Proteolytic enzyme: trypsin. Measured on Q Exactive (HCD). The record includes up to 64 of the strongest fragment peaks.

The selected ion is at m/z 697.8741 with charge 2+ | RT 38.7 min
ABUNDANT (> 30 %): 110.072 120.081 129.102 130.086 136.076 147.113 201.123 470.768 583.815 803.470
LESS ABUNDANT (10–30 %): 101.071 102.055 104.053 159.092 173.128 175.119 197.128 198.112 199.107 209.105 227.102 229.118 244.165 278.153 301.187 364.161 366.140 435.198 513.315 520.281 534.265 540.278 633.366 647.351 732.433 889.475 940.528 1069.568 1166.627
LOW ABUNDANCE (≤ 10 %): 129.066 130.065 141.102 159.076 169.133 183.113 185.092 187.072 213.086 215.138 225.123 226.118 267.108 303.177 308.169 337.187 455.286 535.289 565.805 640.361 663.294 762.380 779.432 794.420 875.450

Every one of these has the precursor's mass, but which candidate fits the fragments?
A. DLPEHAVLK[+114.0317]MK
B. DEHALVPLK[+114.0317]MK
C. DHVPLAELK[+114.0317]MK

A, which is DLPEHAVLK[+114.0317]MK.

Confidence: 0.90
Assigned peaks: 102.055 Imm-E; 104.053 Imm-M; 110.072 Imm-H; 129.102 y1-H2O; 130.086 y1-NH3; 147.113 y1; 199.107 PE-CO internal; 201.123 a2; 209.105 HA internal; 227.102 PE internal; 229.118 b2; 267.108 EH internal; 278.153 y2; 308.169 HAV internal; 364.161 PEH internal; 435.198 PEHA internal; 455.286 VLK[+114.0317] internal; 470.768 y7^2; 520.281 y3; 534.265 PEHAV internal; 535.289 y8^2; 583.815 y9^2; 633.366 y4; 640.361 y10^2; 647.351 PEHAVL internal; 732.433 y5; 762.380 b7; 803.470 y6; 940.528 y7; 1069.568 y8; 1166.627 y9